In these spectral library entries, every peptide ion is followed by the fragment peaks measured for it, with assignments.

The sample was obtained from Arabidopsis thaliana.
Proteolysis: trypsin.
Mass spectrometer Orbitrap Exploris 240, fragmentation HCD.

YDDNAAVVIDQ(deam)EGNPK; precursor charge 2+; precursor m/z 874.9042
1. 120.081 : 91
2. 129.103 : 141 = y1-H2O+
3. 136.076 : 548 = imm(Y)
4. 147.113 : 102 = y1+
5. 158.093 : 67 = internal NA-CO
6. 159.091 : 75
7. 175.120 : 237
8. 178.056 : 64
9. 186.088 : 139 = internal NA
10. 187.146 : 146
11. 210.026 : 82
12. 226.156 : 86 = y2-H2O+
13. 226.589 : 504
14. 229.119 : 60 = internal ID
15. 230.079 : 100 = internal DN
16. 244.166 : 436 = y2+
17. 251.105 : 115 = a2+
18. 257.126 : 105 = internal NAA
19. 279.099 : 157 = b2+
20. 287.099 : 137
21. 301.116 : 181 = internal DNA
22. 345.105 : 123 = internal DDN
23. 355.126 : 123
24. 372.148 : 76
25. 394.126 : 164 = b3+
26. 401.064 : 71
27. 415.229 : 149 = y4+
28. 416.143 : 189 = internal DDNA
29. 442.160 : 78
30. 444.220 : 182
31. 463.148 : 62
32. 470.151 : 104
33. 487.183 : 146
34. 508.165 : 80 = b4+
35. 534.185 : 113
36. 544.269 : 121 = y5+
37. 545.180 : 60
38. 551.214 : 95 = a5+
39. 562.182 : 120 = b5-NH3+
40. 569.231 : 75
41. 579.205 : 227 = b5+
42. 586.264 : 66
43. 605.219 : 89
44. 607.286 : 118
45. 633.224 : 150 = b6-NH3+
46. 650.243 : 104 = b6+
47. 673.318 : 190 = y6+
48. 732.285 : 155 = b7-NH3+
49. 749.314 : 91 = b7+
50. 757.343 : 103
51. 788.338 : 270 = y7+
52. 789.355 : 71
53. 793.359 : 90 = y15++
54. 856.412 : 106
55. 901.423 : 500 = y8+
56. 906.445 : 79
57. 907.431 : 68
58. 1000.498 : 999 = y9+
59. 1099.564 : 594 = y10+
60. 1170.604 : 477 = y11+
61. 1192.542 : 633
62. 1193.561 : 361
63. 1241.637 : 145 = y12+
64. 1242.657 : 68
Assignment confidence: high

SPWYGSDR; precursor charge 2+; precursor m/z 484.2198
1. 110.071 : 154
2. 120.081 : 655
3. 125.071 : 75
4. 129.103 : 579
5. 130.066 : 105
6. 130.087 : 150
7. 132.081 : 47
8. 136.076 : 131 = imm(Y)
9. 147.113 : 219
10. 155.082 : 59
11. 157.098 : 809 = a2+
12. 159.092 : 764 = imm(W)
13. 159.113 : 61
14. 165.102 : 84
15. 170.060 : 115
16. 173.093 : 59
17. 175.119 : 356 = y1+
18. 183.077 : 53
19. 185.092 : 389 = b2+
20. 201.088 : 78
21. 207.113 : 771
22. 224.104 : 61
23. 226.120 : 59
24. 226.582 : 60
25. 235.108 : 108
26. 237.135 : 65
27. 240.135 : 143
28. 256.145 : 154 = internal PW-CO
29. 284.140 : 184 = internal PW
30. 288.204 : 200
31. 301.153 : 47
32. 322.154 : 65
33. 335.189 : 75
34. 353.221 : 47
35. 371.173 : 176 = b3+
36. 383.662 : 140 = y6-NH3++
37. 390.211 : 62
38. 419.218 : 78
39. 434.200 : 621 = y4+
40. 440.702 : 288 = y7++
41. 460.259 : 60
42. 475.758 : 117
43. 507.257 : 145
44. 515.775 : 126
45. 524.285 : 137
46. 532.308 : 81
47. 537.279 : 136
48. 589.301 : 69
49. 597.264 : 999 = y5+
50. 597.823 : 146
51. 598.256 : 204
52. 632.325 : 64
53. 641.340 : 182
54. 646.315 : 73
55. 668.323 : 52
56. 669.371 : 74
57. 733.350 : 333
58. 773.404 : 55
59. 782.359 : 110
60. 783.345 : 861 = y6+
61. 869.396 : 127
62. 880.394 : 52 = y7+
63. 901.470 : 49
64. 919.510 : 136
Assignment confidence: high